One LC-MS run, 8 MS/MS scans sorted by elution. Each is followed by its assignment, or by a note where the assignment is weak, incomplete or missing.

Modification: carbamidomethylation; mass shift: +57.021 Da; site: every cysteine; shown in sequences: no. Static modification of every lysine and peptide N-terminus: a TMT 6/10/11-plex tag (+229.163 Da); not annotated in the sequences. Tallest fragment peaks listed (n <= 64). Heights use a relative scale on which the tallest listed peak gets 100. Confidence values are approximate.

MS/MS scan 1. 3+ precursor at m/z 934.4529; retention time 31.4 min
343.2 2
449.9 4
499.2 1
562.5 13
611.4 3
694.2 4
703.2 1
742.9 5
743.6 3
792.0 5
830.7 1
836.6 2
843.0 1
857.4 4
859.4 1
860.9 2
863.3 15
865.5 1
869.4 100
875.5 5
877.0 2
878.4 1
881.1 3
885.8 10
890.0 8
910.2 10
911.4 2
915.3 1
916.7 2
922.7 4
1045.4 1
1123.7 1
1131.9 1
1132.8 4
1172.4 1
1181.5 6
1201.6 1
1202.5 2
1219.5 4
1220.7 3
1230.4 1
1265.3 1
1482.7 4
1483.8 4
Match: LPQSSSSESSPPS(ph)PQPTKVS(ph)R - 0.65; or LPQSSSSESSPPS(ph)PQPT(ph)KVSR - 0.30
Localization is not certain.
Measured neutral mass: 2800.337 Da
Peaks accounted for (top candidate): 449.9 -> y6-H3PO4(2+) | 562.5 -> y8-H3PO4(2+) | 611.4 -> y8(2+) | 792.0 -> y11(2+) | 1219.5 -> b10 | 1220.7 -> b10 13C | 1482.7 -> b13-H3PO4 | 1483.8 -> b13-H3PO4 13C

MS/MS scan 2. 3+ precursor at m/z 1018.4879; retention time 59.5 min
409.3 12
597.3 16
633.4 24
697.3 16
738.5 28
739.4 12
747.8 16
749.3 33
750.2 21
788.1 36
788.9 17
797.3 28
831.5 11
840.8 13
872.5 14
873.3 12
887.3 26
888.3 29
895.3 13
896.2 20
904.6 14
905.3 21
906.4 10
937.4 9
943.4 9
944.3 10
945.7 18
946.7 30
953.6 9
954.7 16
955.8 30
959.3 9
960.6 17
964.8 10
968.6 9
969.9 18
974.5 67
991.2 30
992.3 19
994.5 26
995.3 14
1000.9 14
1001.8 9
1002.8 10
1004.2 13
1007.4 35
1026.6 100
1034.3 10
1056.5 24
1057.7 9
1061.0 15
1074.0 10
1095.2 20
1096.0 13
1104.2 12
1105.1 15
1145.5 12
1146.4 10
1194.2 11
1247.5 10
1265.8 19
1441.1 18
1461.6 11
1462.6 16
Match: NQTALDALHAQTVSQTAASS(ph)PQDAYR - 0.80; or NQTALDALHAQTVSQTAAS(ph)SPQDAYR - 0.10
Localization is not certain.
Measured neutral mass: 3052.442 Da
Peaks accounted for (top candidate): 409.3 -> y3 | 597.3 -> b9(2+) | 749.3 -> y6 | 750.2 -> y6 13C | 788.1 -> b13-H2O(2+) | 797.3 -> b13(2+) | 831.5 -> y15(2+) or b14-H2O(2+) | 840.8 -> b14(2+) | 872.5 -> b6 | 904.6 -> b15(2+) | 905.3 -> y8-H3PO4 | 906.4 -> y8-H3PO4 13C | 943.4 -> b7 | 1007.4 -> y19-H3PO4(2+) | 1104.2 -> b20-H3PO4(2+) | 1145.5 -> y10 | 1146.4 -> y10 13C | 1265.8 -> b22(2+) | 1461.6 -> y13

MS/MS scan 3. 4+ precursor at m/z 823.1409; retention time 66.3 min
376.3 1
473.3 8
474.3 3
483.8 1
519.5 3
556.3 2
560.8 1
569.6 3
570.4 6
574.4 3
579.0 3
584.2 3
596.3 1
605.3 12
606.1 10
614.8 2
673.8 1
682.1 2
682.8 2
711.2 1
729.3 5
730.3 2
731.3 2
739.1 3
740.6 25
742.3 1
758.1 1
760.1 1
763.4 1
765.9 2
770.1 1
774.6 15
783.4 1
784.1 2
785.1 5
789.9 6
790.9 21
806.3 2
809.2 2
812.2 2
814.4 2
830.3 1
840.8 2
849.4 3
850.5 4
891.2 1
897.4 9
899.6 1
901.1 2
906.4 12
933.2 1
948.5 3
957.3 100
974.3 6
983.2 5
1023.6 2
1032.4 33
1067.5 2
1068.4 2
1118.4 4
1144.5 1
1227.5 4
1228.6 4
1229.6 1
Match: TLSPTPASATAPTSQGIPTS(ph)DEES(ph)TPK - 0.15; or TLSPTPASATAPTSQGIPT(ph)S(ph)DEESTPK - 0.10; or TLSPTPASATAPTSQGIPTS(ph)DEEST(ph)PK - 0.10; or TLSPTPASATAPTSQGIPT(ph)SDEES(ph)TPK - 0.05; or something unlisted - 0.60
Localization is not certain.
Measured neutral mass: 3288.534 Da
Peaks accounted for (top candidate): 473.3 -> y2 | 474.3 -> y2 13C | 574.4 -> y3 | 729.3 -> b5 | 730.3 -> b5 13C | 740.6 -> y10(2+) | 849.4 -> b16(2+) | 897.4 -> b7 | 906.4 -> b17(2+) | 1032.4 -> y16(2+) | 1227.5 -> b11

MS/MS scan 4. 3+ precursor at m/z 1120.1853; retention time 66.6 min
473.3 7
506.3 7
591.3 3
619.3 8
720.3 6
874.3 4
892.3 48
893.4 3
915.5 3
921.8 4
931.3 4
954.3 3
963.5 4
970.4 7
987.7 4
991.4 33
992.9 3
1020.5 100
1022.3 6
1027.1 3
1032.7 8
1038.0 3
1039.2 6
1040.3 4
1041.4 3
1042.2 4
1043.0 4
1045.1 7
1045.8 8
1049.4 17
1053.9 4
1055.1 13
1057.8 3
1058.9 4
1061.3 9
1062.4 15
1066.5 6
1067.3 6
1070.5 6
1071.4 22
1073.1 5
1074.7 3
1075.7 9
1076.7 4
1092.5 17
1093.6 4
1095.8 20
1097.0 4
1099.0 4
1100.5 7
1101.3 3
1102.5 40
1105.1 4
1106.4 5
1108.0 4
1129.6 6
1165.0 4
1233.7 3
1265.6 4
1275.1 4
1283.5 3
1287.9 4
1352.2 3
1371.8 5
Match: SHSESASPSALSSS(ph)PNNLS(ph)PTGWSQPK - 0.25; or SHSESASPSALSS(ph)SPNNLS(ph)PTGWSQPK - 0.15; or SHSESASPSALS(ph)SSPNNLS(ph)PTGWSQPK - 0.15; or SHSESASPS(ph)ALSSSPNNLS(ph)PTGWSQPK - 0.05; or something unlisted - 0.40
Localization is not certain.
Measured neutral mass: 3357.534 Da
Peaks accounted for (top candidate): 473.3 -> y2 | 915.5 -> b7 | 1032.7 -> y7 | 1066.5 -> b19-H3PO4(2+) | 1071.4 -> a9 | 1129.6 -> y8 | 1265.6 -> b11-H2O | 1283.5 -> b11

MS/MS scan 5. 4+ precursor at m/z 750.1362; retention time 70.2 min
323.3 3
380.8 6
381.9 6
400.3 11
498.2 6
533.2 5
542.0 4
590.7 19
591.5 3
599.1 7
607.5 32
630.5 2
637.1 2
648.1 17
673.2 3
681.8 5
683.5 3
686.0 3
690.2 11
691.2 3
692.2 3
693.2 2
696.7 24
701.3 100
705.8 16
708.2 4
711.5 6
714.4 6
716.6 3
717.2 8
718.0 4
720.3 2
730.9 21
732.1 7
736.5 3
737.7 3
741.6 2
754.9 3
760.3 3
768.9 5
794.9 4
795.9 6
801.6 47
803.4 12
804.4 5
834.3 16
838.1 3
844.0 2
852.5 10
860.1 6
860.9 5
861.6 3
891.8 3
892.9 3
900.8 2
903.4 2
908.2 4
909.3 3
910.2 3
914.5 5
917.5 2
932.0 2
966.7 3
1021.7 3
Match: TS(ph)PLKDNPS(ph)PEPQLDDIKR - 0.90; or T(ph)SPLKDNPS(ph)PEPQLDDIKR - 0.05
Localization is not certain.
Chemical formula: C116[13C]12H214N29[15N]3O45P2 | Mass error: -2.4 ppm | Intensity explained: 45% | Measured neutral mass: 2996.516 Da
Peaks accounted for (top candidate): 400.3 -> b2-H3PO4 | 498.2 -> b2 | 542.0 -> b6-H3PO4(2+) | 590.7 -> b6(2+) | 607.5 -> y8(2+) | 648.1 -> b7(2+) | 690.2 -> b4-H2O | 691.2 -> b4-H2O 13C | 696.7 -> b8(2+) | 708.2 -> b4 | 730.9 -> b9-H3PO4(2+) | 801.6 -> y17-H3PO4(3+) or y16(3+) | 803.4 -> y12-H3PO4(2+) | 834.3 -> y17(3+) | 852.5 -> y12(2+)

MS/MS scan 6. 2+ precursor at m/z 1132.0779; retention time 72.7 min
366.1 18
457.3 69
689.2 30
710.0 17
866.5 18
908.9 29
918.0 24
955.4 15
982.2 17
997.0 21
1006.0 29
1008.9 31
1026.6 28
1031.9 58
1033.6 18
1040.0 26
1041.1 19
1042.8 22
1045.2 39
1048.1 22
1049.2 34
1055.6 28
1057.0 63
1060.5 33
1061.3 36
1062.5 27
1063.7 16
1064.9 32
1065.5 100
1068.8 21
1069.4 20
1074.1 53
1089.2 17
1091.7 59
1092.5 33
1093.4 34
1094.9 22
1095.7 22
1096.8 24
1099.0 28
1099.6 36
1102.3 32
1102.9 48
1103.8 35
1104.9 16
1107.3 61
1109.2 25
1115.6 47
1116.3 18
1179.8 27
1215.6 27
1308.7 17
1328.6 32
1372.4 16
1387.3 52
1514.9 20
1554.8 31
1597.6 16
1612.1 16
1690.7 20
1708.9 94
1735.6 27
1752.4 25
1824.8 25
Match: TGS(ph)PGPELLFHEGQQK - 0.98
Chemical formula: C92[13C]8H158N23[15N]2O32P | Mass error: -1.7 ppm | Intensity explained: 18% | Measured neutral mass: 2262.141 Da
Peaks accounted for: 457.3 -> b3-H3PO4 | 689.2 -> y4 | 918.0 -> y15-H3PO4(2+) | 955.4 -> y6 | 1102.3 -> y7 | 1215.6 -> y8 | 1308.7 -> b10 | 1328.6 -> y9 | 1554.8 -> y11 | 1708.9 -> y13

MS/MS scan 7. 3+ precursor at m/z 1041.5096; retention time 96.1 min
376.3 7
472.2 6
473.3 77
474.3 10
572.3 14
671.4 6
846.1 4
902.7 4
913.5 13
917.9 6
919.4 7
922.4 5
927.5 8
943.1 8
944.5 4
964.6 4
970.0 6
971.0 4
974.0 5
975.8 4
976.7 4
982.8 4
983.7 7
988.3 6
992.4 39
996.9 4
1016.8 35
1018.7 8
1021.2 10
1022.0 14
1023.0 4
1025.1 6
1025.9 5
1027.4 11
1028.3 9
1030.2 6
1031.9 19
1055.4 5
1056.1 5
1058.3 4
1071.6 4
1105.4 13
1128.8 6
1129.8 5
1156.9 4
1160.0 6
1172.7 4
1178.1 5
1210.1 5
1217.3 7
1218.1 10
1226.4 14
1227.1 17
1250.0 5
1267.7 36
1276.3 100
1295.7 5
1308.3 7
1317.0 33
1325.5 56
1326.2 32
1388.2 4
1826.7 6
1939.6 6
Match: GPELDSVMNS(ph)ENDELNGVNQVVPK - 0.85; or something unlisted - 0.15
Chemical formula: C123[13C]8H215N32[15N]2O49PS | Mass error: +0.8 ppm | Intensity explained: 44% | Measured neutral mass: 3121.507 Da
Peaks accounted for: 376.3 -> y1 | 473.3 -> y2 | 474.3 -> y2 13C | 572.3 -> y3 | 671.4 -> y4 | 913.5 -> y6 | 927.5 -> b7 | 975.8 -> y15(2+) | 1027.4 -> b16(2+) | 1056.1 -> b17(2+) | 1105.4 -> b18(2+) | 1172.7 -> b9 | 1226.4 -> b20(2+) | 1276.3 -> b21(2+) | 1325.5 -> b22(2+) | 1826.7 -> b14

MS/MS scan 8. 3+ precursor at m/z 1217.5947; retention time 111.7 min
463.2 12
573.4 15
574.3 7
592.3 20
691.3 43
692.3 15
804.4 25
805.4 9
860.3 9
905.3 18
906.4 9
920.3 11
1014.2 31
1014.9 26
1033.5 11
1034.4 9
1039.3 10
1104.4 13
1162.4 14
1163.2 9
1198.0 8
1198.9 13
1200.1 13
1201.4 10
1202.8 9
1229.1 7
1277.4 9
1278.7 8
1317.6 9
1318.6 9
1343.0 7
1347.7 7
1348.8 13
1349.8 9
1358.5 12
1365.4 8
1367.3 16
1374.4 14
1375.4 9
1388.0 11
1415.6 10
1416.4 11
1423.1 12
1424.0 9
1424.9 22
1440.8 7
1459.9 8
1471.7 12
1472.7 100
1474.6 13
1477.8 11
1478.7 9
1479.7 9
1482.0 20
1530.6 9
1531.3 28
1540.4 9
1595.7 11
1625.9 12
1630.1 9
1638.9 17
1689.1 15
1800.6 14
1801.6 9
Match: LTEPSYLEDS(ph)PEENLFETNDLTIVESK - 0.98
Chemical formula: C152[13C]8H251N32[15N]2O60P | Mass error: +1.1 ppm | Intensity explained: 37% | Measured neutral mass: 3649.762 Da
Peaks accounted for: 463.2 -> y2 | 573.4 -> b3 | 592.3 -> y3 | 691.3 -> y4 | 692.3 -> y4 13C | 804.4 -> y5 | 805.4 -> y5 13C | 905.3 -> y6 | 906.4 -> y6 13C | 920.3 -> b6 | 1014.2 -> b15(2+) | 1033.5 -> b7 | 1034.4 -> b7 13C | 1104.4 -> y17(2+) | 1162.4 -> b8 | 1202.8 -> b18(2+) | 1277.4 -> b9 | 1348.8 -> y10 | 1349.8 -> y10 13C | 1471.7 -> b23-H2O(2+) | 1477.8 -> y11 | 1478.7 -> y11 13C | 1530.6 -> b24(2+) or y24-H2O(2+)

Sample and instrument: Organism: Homo sapiens. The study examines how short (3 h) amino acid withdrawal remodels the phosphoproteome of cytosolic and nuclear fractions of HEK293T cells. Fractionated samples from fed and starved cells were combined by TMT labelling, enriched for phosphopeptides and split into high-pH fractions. Experimental condition: strain: HEK293T; material: cells; extract: phosphopeptide enrichment (Fe-NTA); fraction: 5. The proteins had been digested by trypsin. Instrument: Orbitrap Fusion Lumos (fragmentation by CID). MS2 resolution: low (0.5 m/z tolerance).